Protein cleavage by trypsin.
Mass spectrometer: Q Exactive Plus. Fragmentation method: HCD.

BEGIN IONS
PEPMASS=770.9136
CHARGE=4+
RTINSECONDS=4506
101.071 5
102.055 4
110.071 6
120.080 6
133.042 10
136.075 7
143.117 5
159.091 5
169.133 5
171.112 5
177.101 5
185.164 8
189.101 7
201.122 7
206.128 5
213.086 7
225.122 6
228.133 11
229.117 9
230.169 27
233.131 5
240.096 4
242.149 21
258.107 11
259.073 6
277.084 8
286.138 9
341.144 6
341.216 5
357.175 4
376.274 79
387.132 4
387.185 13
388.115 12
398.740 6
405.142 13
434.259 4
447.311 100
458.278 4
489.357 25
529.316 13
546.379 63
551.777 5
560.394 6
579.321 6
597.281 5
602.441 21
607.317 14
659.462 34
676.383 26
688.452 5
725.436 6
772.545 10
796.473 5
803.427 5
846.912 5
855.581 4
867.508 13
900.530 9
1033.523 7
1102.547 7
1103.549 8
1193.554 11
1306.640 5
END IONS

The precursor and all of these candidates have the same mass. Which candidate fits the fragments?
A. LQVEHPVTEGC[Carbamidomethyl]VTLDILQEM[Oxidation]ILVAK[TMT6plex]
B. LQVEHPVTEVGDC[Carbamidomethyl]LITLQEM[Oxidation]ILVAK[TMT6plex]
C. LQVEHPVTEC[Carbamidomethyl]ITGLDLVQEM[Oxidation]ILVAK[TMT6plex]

C (LQVEHPVTEC[Carbamidomethyl]ITGLDLVQEM[Oxidation]ILVAK[TMT6plex]). Matched b and y ion counts: 10 for A, 10 for B and 13 for C.

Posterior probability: 0.99
Marked peaks:
* 376.274 = y1
* 447.311 = y2
* 546.379 = y3
* 659.462 = y4
* 772.545 = y5
* 242.149 = b2
* 341.216 = b3
* 607.317 = b5
* 1033.523 = b9
* 1193.554 = b10
* 597.281 = b10++
* 1306.640 = b11
* 846.912 = b15++
* 855.581 = y6-CH4SO
* 225.122 = b2-NH3
* 579.321 = a5
* 143.117 = internal GL-CO
* 171.112 = internal GL
* 201.122 = internal VT
* 228.133 = internal QV
* 229.117 = internal VE
* 240.096 = internal QE-H2O
* 258.107 = internal QE
* 259.073 = internal EM[Oxidation]-H2O
* 277.084 = internal EM[Oxidation]
* 286.138 = internal GLD
* 357.175 = internal QVE
* 387.132 = internal QEM[Oxidation]-H2O
* 387.185 = internal TGLD
* 405.142 = internal QEM[Oxidation]
* 101.071 = immonium Q
* 102.055 = immonium E
* 110.071 = immonium H
* 133.042 = immonium C(cam)
* 230.169 = tag ion